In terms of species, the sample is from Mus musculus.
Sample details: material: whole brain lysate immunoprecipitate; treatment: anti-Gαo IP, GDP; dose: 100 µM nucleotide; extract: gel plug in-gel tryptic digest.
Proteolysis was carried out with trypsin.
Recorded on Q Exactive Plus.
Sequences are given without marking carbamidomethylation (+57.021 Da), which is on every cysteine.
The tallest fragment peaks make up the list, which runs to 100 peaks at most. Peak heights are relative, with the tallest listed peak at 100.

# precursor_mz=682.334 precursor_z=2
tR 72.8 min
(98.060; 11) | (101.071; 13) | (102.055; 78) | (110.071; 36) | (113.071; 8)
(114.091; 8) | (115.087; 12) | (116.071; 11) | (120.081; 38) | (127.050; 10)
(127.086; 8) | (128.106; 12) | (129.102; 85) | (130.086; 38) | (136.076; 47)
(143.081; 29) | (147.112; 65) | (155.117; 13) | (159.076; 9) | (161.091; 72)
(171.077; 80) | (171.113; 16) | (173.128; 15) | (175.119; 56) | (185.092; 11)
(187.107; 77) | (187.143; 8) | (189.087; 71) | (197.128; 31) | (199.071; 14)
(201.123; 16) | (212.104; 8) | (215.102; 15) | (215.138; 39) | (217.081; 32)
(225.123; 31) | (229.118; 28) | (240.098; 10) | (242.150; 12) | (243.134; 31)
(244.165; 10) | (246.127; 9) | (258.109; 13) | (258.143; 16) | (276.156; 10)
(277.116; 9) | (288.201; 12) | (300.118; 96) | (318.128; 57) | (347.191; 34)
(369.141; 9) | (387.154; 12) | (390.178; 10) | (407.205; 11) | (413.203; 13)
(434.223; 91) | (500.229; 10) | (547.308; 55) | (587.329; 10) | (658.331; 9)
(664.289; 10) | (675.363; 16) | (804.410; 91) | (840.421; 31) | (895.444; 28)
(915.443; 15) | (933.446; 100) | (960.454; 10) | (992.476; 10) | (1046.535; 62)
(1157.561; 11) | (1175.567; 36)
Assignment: TSELEEQLSAEK [0.99]
PTMs: none; Molecular formula: C56H94N14O25; Share of listed intensity explained: 68%; Source protein: Cortactin-binding protein 2 (Cttnbp2, B9EJA2); Precursor neutral mass: 1362.653 Da; Order not shown by the fragments: T1-S2
Annotated peaks:
| m/z | ion |
|---|---|
| 101.071 | immonium Q |
| 102.055 | immonium E |
| 129.102 | y(1)-H2O |
| 130.086 | y(1)-NH3 |
| 147.112 | y(1) |
| 159.076 | int(SA) |
| 161.091 | a(2) |
| 171.077 | b(2)-H2O |
| 173.128 | int(LS-CO) |
| 189.087 | b(2) |
| 199.071 | int(SE-H2O) |
| 201.123 | int(LS) |
| 215.138 | int(EL-CO) |
| 217.081 | int(SE) |
| 225.123 | int(EL-H2O) |
| 240.098 | int(EQ-H2O) |
| 242.150 | int(QL) |
| 243.134 | int(EL) |
| 258.109 | int(EQ) |
| 258.143 | y(2)-H2O |
| 276.156 | y(2) |
| 300.118 | b(3)-H2O |
| 318.128 | b(3) |
| 347.191 | y(3) |
| 413.203 | b(4)-H2O |
| 434.223 | y(4) |
| 547.308 | y(5) |
| 658.331 | y(6)-NH3 |
| 675.363 | y(6) |
| 804.410 | y(7) |
| 915.443 | y(8)-H2O |
| 933.446 | y(8) |
| 1046.535 | y(9) |
| 1157.561 | y(10)-H2O |
| 1175.567 | y(10) |